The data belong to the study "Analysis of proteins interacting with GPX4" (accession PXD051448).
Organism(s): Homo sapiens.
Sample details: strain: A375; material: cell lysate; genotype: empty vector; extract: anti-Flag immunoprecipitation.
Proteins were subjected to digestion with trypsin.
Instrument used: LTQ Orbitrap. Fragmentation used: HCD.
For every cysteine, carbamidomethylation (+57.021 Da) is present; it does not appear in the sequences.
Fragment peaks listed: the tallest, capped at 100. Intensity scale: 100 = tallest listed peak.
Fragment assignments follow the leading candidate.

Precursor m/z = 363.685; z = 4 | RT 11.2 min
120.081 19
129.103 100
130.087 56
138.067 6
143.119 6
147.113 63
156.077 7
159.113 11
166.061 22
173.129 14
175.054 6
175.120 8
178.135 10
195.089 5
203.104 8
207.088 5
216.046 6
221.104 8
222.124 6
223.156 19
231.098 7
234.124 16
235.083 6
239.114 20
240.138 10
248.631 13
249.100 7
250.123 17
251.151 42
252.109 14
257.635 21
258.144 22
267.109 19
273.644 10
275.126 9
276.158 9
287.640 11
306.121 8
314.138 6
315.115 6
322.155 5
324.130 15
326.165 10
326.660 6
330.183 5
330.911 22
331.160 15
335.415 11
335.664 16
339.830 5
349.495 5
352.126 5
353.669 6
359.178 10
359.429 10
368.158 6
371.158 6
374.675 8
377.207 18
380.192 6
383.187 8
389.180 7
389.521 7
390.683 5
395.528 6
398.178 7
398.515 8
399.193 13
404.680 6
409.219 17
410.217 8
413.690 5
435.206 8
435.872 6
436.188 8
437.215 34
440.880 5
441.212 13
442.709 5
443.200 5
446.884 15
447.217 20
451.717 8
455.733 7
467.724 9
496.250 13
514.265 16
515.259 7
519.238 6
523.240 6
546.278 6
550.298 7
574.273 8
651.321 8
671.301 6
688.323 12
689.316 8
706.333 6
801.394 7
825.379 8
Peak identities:
129.103,y1-H2O
130.087,y1-NH3
147.113,y1
223.156,a2
248.631,y4-H2O^2+
251.151,b2
257.635,y4^2+
258.144,y2-H2O
276.158,y2
306.121,int HEG-H2O
324.130,int HEG
326.165,y5^2+
335.415,y11^4+
335.664,y11^4+ M+1
359.178,b9^3+
359.429,precursor-NH3^4+
368.158,int HTE
374.675,y6-NH3^2+
377.207,y3
380.192,b3
383.187,y6^2+
409.219,a4
435.872,b11^3+
437.215,b4
442.709,y7-H2O^2+
443.200,y7-NH3^2+
446.884,y11^3+
447.217,y11^3+ M+1
451.717,y7^2+
496.250,y4-H2O
514.265,y4
550.298,b5
651.321,y5
801.394,b7
Likeliest peptide: LHEGLHNHHTEK - secure, 99%
Formula: C62H94N22O19; Calculated monoisotopic mass: 1450.7066 Da; Matched intensity: 52%; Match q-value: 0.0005; Measured neutral mass: 1450.711 Da; Order not shown by the fragments: none